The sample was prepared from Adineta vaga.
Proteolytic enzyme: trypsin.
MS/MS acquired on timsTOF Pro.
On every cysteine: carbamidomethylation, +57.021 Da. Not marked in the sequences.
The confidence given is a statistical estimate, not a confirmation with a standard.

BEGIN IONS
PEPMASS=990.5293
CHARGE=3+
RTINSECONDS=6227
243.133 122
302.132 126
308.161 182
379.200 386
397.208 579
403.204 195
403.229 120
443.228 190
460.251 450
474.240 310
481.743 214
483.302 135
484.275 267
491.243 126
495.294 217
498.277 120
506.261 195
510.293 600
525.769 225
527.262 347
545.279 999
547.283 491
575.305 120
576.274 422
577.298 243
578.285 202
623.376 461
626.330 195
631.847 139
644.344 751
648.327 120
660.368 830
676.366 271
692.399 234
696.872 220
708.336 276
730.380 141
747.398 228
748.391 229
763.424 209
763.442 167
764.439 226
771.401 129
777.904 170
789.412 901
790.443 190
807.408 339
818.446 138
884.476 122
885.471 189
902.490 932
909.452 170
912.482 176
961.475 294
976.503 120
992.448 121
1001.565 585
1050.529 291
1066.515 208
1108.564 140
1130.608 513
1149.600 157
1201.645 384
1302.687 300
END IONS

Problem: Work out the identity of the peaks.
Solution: 403.229 [y4], 460.251 [y5 +G], 547.283 [y6 +S], 660.368 [y7 +L], 789.412 [y8 +E], 902.490 [y9 +L], 1001.565 [y10 +V], 1130.608 [y11 +E], 1201.645 [y12 +A], 1302.687 [y13 +T], 403.204 [b4], 474.240 [b5 +A], 545.279 [b6 +A], 644.344 [b7 +V], 807.408 [b8 +Y], 1050.529 [b11 +TAA], 1149.600 [b12 +V], 443.228 [y5-NH3], 771.401 [y8-H2O], 884.476 [y9-H2O], 885.471 [y9-NH3], 527.262 [b6-H2O], 626.330 [b7-H2O], 961.475 [b10-H2O], 243.133 [internal-IE], 302.132 [internal-TAE]

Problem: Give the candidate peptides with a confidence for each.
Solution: VTMAAAVYTAAVIEYLTAEVLELSGNAAK 99%

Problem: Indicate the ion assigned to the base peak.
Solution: The identity of the m/z 545.279 peak is b6: the first 6 residues (VTMAAA), charge 1+.

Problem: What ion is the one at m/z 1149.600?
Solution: m/z 1149.600 is b12: the first 12 residues (VTMAAAVYTAAV), charge 1+.